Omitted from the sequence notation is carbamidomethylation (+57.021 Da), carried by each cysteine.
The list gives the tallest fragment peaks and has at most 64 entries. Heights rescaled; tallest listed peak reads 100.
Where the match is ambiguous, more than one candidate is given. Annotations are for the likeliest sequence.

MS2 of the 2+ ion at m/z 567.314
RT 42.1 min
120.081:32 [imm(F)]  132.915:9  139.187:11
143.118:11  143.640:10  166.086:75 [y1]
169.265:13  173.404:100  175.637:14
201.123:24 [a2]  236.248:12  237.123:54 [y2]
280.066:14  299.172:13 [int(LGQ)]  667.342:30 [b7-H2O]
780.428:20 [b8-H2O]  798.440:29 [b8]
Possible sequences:
1. EVLGQASLVAF, 90%
PTMs: none; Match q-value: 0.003; Source protein: Elongation factor Ts (tsf, A0A0D8FVW0); Measured neutral mass: 1132.613 Da; Termini: one end was not made by the enzyme; Order not fixed by the main ion series: E1-L8

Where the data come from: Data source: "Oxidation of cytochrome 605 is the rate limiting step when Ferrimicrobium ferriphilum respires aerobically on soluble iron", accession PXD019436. Taxonomy: Ferrimicrobium acidiphilum DSM 19497. Sample conditions: strain: DSM 19497; material: cells. Protein digestion was performed with trypsin. These are HCD spectra acquired on Orbitrap Fusion.